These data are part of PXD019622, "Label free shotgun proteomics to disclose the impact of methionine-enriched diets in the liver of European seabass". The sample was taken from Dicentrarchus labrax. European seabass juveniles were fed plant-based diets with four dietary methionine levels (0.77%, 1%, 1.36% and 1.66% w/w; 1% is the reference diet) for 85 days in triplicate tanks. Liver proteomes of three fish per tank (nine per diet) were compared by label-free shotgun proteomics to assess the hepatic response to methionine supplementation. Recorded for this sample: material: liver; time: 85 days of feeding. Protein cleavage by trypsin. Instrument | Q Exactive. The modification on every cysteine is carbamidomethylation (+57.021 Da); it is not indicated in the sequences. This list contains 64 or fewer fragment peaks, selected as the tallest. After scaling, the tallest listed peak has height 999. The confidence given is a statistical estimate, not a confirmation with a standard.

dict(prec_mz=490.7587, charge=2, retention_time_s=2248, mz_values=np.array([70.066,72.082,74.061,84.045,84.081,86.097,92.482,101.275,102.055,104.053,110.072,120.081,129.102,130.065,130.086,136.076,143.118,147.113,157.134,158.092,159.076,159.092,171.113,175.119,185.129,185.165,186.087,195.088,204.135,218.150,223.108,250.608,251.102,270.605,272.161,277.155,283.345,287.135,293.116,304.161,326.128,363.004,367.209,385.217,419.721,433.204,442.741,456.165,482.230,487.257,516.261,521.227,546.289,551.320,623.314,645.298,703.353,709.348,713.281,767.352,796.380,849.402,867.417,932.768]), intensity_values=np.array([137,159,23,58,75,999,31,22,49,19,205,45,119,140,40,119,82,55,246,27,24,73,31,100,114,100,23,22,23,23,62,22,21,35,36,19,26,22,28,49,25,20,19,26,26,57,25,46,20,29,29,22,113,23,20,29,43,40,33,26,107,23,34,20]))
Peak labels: y1 175.12, y2 304.16, y3 433.20, y4 546.29, y5 709.35, y6 796.38, y7 867.42, b2 185.13, b3 272.16, y1-NH3 158.09, y2-NH3 287.14, y7-H2O 849.40, a2 157.13, int(AS) 159.08, int(SY-CO) 223.11, int(SY) 251.10, int(YI) 277.16, E-H2O immonium 84.05, L/I immonium 86.10, E immonium 102.06, Y immonium 136.08
Top hit: LASYIEER
Conf.: probable
Modifications: none; Formula: C43H69N11O15; Calculated monoisotopic mass: 979.4975 Da; Share of listed intensity explained: 53%; Backbone bonds with an ion: 7 of 7; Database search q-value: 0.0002; Protein: Testis expressed 264, ER-phagy receptor a (tex264a, A0A8C4HLT4)